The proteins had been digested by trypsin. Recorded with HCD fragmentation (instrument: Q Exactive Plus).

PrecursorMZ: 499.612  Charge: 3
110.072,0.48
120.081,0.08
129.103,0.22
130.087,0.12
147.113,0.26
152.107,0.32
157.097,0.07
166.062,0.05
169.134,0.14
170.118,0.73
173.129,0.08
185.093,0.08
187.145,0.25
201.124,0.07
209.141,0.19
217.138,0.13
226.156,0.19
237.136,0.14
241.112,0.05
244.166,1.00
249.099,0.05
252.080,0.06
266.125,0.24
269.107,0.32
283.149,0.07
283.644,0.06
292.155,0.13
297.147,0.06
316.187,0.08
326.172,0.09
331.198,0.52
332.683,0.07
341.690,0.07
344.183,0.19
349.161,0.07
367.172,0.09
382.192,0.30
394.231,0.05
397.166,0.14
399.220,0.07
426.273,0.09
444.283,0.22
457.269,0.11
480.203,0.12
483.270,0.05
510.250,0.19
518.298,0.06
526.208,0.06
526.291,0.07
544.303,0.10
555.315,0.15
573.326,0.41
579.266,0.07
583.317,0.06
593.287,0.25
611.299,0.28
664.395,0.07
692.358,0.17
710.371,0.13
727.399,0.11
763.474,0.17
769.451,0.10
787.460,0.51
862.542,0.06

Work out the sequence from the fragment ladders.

The precursor sits at m/z 499.612 with charge 3+, so the neutral mass is 1495.814 Da.

y ladder as read from the C-terminus, with water plus a proton (19.018) as the base:
y1 147.113: +128.095 = K
y2 244.166: +97.053 = P
y3 331.198: +87.032 = S
y4 444.283: +113.085 = L/I
y5 573.326: +129.043 = E
y? 787.460: +214.134 = a mass that would fit L/I + T
The whole peptide (MH+) lies 709.36 above the last y ion, matching unidentified residues

The b series goes from the N-terminus, and its starting value is a proton (1.007):
b? 382.192: +381.185 = unidentified residues
b? 510.250: +128.058 = Q
b? 611.299: +101.049 = T
b? 710.371: +99.072 = V

What the steps support is [gap 381.185]QTV[gap 214.134]ELSPK; they leave the rest open. Mass does not tell L from I, so L stands for either.

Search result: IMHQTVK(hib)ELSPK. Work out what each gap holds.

381.185 Da is IMH, whose residues add up to 381.183.
214.134 Da is K(hib), whose residues add up to 214.132.
The whole peptide comes to 1495.807 Da, against 1495.814 measured.

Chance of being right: 90%
Peak assignments: y1 (147.113), y2 (244.166), y3 (331.198), y4 (444.283), y5 (573.326), y6 (787.460), y6(2+) (394.231), b3 (382.192), b4 (510.250), b5 (611.299), b6 (710.371), y1-18 (129.103), y1-17 (130.087), y2-18 (226.156), y3-18(2+) (157.097), y4-18 (426.273), y5-18 (555.315), y6-18 (769.451), b5-18 (593.287), b5-18(2+) (297.147), a2 (217.138), int(TV-28) (173.129), int(SP) (185.093), int(TV) (201.124), int(MH-28) (241.112), int(HQ) (266.125), int(MH) (269.107), int(K(hib)E-28) (316.187), int(K(hib)E-18) (326.172), int(K(hib)E) (344.183), int(HQT-18) (349.161), int(HQT) (367.172), int(MHQ) (397.166), int(K(hib)EL) (457.269), int(TVK(hib)E) (544.303), imm H (110.072)